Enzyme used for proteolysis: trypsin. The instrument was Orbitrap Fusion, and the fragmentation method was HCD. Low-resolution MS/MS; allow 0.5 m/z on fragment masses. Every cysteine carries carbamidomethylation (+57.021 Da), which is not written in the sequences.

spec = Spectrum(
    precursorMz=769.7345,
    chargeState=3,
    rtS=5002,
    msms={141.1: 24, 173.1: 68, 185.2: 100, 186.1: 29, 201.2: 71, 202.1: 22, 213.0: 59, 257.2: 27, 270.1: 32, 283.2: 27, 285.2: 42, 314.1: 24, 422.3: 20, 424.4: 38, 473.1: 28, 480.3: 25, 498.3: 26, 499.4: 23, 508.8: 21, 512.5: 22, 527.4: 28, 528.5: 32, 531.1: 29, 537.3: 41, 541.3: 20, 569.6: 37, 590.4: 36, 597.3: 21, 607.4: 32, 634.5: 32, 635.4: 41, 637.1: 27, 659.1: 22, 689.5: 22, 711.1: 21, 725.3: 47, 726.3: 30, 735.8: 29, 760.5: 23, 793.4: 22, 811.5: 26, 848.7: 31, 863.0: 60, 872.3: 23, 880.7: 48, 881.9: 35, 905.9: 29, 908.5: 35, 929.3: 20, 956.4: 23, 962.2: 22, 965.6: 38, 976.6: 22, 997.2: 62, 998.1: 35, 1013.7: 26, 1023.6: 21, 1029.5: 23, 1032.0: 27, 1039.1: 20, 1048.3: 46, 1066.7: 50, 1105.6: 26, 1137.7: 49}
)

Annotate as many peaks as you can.
y5 (527.4); y7 (811.5); y8 (908.5); y9 (965.6); y10 (1066.7); y11 (1137.7); y11++ (569.6); y17++ (905.9); y18++ (962.2); y20++ (1048.3); b5 (498.3); b19++ (997.2); y7-H2O (793.4); a2 (185.2); a10 (1013.7); b10-H2O or b20-H2O++ (1023.6)

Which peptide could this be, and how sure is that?
IVTALETLEAEATGPFHPDAPK
Match confidence: high, 99%

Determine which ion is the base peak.
The ion at m/z 185.2 is a2, corresponding to the first 2 residues (IV), charge 1+, minus CO.